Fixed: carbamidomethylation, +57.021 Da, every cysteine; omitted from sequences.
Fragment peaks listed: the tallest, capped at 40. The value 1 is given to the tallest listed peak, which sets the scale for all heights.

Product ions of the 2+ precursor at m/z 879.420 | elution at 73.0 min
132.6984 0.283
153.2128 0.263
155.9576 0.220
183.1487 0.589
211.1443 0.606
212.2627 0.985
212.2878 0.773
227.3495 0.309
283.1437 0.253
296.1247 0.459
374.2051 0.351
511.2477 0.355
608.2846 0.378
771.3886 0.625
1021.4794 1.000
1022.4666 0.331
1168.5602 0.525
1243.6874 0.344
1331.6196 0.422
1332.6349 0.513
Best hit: DTPLYFSYSHLVCR [0.90]
Formula: C80H116N20O23S | Monoisotopic mass: 1756.8243 Da | Bond coverage: 4 of 13 | Protein: Prolyl 3-hydroxylase 1 (P3H1, Q32P28) | Termini: one end was not made by the enzyme | Order not fixed by the main ion series: D1-L4, S7-Y8, S9-R14
Ion assignments:
132.6984 0.283 "unassigned"
153.2128 0.263 "unassigned"
155.9576 0.220 "unassigned"
183.1487 0.589 "unassigned"
211.1443 0.606 "unassigned"
212.2627 0.985 "unassigned"
212.2878 0.773 "unassigned"
227.3495 0.309 "unassigned"
283.1437 0.253 "unassigned"
296.1247 0.459 "b3-H2O"
374.2051 0.351 "int. PLY"
511.2477 0.355 "y8++"
608.2846 0.378 "unassigned"
771.3886 0.625 "y6"
1021.4794 1.000 "y8"
1022.4666 0.331 "unassigned"
1168.5602 0.525 "y9"
1243.6874 0.344 "unassigned"
1331.6196 0.422 "y10"
1332.6349 0.513 "unassigned"

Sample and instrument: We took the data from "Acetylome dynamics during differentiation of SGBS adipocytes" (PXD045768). Sampled organism(s): Homo sapiens. Sample details: strain: SGBS; material: differentiating adipocytes (cells); treatment: adipogenic differentiation; extract: acetyl-lysine immunoaffinity enriched peptides. The peptides come from proteins digested with trypsin. The spectra were recorded on Q Exactive HF.